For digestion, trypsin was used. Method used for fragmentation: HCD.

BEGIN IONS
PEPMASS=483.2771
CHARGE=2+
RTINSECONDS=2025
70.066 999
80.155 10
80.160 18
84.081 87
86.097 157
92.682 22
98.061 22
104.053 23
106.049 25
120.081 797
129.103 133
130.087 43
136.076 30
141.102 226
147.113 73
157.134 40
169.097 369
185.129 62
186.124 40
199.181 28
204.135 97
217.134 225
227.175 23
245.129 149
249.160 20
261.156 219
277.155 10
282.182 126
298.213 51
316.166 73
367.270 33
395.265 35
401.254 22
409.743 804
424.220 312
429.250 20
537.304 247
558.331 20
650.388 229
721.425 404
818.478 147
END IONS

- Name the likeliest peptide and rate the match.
  FPAIIYGGK
Confidence: 99%
Lower-ranked matches: nothing close

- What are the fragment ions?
  y1 147.113
y2 204.135
y3 261.156
y4 424.220
y5 537.304
y6 650.388
y7 721.425
y8 818.478
y8++ 409.743
b2 245.129
b3 316.166
b4 429.250
y1-H2O 129.103
y1-NH3 130.087
y2-H2O 186.124
a2 217.134
a4 401.254
int(PA-CO) 141.102
int(AI-CO) 157.134
int(PA) 169.097
int(AI) 185.129
int(II-CO) 199.181
int(II) 227.175
int(IY-CO) 249.160
int(IY) 277.155
int(PAI) 282.182
int(AII) 298.213
int(PAII) 395.265
int(PAIIY) 558.331
imm P 70.066
imm K-NH3 84.081
imm L/I 86.097
imm F 120.081
imm Y 136.076

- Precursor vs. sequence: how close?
  By calculation the m/z is 483.2764, which means an error of +1.5 ppm.

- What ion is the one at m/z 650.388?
  The peak at m/z 650.388 belongs to y6, i.e. the last 6 residues (IIYGGK), charge 1+.

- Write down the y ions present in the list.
  y1, y2, y3, y4, y5, y6, y7 and y8.

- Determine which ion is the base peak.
  Identity of m/z 70.066: imm P - the immonium ion of proline.